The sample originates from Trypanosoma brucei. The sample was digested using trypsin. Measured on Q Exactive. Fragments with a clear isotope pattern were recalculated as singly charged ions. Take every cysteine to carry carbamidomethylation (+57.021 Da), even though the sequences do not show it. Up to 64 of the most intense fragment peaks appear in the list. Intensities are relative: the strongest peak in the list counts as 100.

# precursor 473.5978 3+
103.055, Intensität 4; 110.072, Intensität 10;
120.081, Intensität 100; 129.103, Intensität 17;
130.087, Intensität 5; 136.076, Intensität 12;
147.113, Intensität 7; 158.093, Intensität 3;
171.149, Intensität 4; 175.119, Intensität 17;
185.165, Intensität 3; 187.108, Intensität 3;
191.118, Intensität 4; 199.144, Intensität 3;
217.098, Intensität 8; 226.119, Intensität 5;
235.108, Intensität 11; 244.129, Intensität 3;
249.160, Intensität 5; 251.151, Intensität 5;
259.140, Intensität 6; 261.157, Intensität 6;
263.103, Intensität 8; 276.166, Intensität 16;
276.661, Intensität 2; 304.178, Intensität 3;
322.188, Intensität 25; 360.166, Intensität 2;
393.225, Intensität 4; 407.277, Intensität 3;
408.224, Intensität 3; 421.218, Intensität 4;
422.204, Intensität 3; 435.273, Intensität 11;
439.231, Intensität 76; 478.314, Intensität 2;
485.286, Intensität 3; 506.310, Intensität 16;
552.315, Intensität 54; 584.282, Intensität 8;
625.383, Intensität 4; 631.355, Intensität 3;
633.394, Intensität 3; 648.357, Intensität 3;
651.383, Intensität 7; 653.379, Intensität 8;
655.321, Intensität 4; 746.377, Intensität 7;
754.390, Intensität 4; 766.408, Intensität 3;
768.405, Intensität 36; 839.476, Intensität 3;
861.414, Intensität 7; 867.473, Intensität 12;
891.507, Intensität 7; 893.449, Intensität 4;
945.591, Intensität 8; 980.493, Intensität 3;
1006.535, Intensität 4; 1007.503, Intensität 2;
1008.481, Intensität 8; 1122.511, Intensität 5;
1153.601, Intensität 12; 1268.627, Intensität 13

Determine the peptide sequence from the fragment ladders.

Converting the precursor at m/z 473.5978 (3+) to neutral mass gives 1417.772 Da.

We read the y series from the C-terminus, starting from water plus a proton (19.018):
y1 175.119: +156.101 = R
y2 276.166: +101.047 = T
y3 439.231: +163.065 = Y
y4 552.315: +113.084 = L/I
y5 651.383: +99.068 = V
y6 766.408: +115.025 = D
From: last y ion; to: whole peptide (MH+); difference: 652.37 = residues not identified by this step

b series, read from the N-terminus, beginning at a proton (1.007):
b 322.188: +321.181 = residues not identified by this step
b 435.273: +113.085 = L/I
b 506.310: +71.037 = A
b 653.379: +147.069 = F
b 768.405: +115.026 = D
b 867.473: +99.068 = V

Combined: <321.181>LAFDVLYTR. These steps give only the mass of each gap. Any L could be I.

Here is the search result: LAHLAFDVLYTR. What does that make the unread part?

LAH weighs 321.180, for the gap of 321.181.
Whole peptide: calculated 1417.772 Da, measured 1417.772.

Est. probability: 0.99
Peak annotations:
175.119: y1+
276.166: y2+
439.231: y3+
552.315: y4+
276.661: y4++
651.383: y5+
766.408: y6+
322.188: b3+
435.273: b4+
506.310: b5+
653.379: b6+
768.405: b7+
867.473: b8+
158.093: y1-NH3+
259.140: y2-NH3+
421.218: y3-H2O+
422.204: y3-NH3+
304.178: b3-H2O+
407.277: a4+
478.314: a5+
625.383: a6+
839.476: a8+
235.108: internal FD-CO
251.151: internal HL
263.103: internal FD
393.225: internal AHLA
110.072: immonium H
120.081: immonium F
136.076: immonium Y